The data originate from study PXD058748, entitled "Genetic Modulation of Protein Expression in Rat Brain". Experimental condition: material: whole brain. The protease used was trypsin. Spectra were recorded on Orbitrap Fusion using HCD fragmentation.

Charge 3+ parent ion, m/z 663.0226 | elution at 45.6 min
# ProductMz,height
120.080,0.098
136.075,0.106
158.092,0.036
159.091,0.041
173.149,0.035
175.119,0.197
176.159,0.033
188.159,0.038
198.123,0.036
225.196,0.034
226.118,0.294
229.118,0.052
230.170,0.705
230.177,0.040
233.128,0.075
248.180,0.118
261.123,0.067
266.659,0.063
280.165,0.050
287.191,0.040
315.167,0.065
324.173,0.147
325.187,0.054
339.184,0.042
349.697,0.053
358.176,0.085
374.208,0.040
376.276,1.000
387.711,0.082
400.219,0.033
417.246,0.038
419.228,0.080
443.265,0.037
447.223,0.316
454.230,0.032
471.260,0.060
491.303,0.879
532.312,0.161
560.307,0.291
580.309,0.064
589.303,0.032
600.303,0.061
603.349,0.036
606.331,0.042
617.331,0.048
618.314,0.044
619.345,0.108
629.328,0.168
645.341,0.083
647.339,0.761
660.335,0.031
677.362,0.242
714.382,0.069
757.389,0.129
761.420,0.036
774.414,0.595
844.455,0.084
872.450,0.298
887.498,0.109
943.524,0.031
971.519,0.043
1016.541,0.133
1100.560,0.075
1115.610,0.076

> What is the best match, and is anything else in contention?
(+229.16)-GC(+57.02)ISPQVELPPYLER
Conf.: 0.99

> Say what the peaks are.
647.339 [b4]; 230.170 [intact tag]; 774.414 [y6]; 447.223 [b2]; 872.450 [b6]; 226.118 [internal PQ]; 560.307 [b3]; 677.362 [y5]; 175.119 [y1]; 629.328 [b4-H2O]; 532.312 [a3]; 1016.541 [y8]; 757.389 [y6-NH3]; 887.498 [y7]; 619.345 [a4]; 136.075 [immonium Y]; 358.176 [internal PPY]; 844.455 [a6]; 387.711 [y6 2+]; 419.228 [a2]; 1115.610 [y9]; 1100.560 [b8]; 233.128 [internal PY-CO]; 714.382 [y12 2+]; 261.123 [internal PY]; 580.309 [y4]; 600.303 [internal PPYLE]; 471.260 [internal LPPY]; 325.187 [internal PQV]; 229.118 [internal VE]; 971.519 [b7]; 339.184 [y5 2+]; 374.208 [internal PYL]; 287.191 [b1]; 417.246 [y3]; 198.123 [internal PQ-CO]; 158.092 [y1-NH3]; 400.219 [y3-NH3]; 454.230 [internal PQVE]; 943.524 [a7]; 660.335 [y5-NH3]

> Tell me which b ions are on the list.
b1, b2, b3, b4, b6, b7 and b8.

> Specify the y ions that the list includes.
y1, y3, y4, y5, y6, y7, y8, y9 and y12.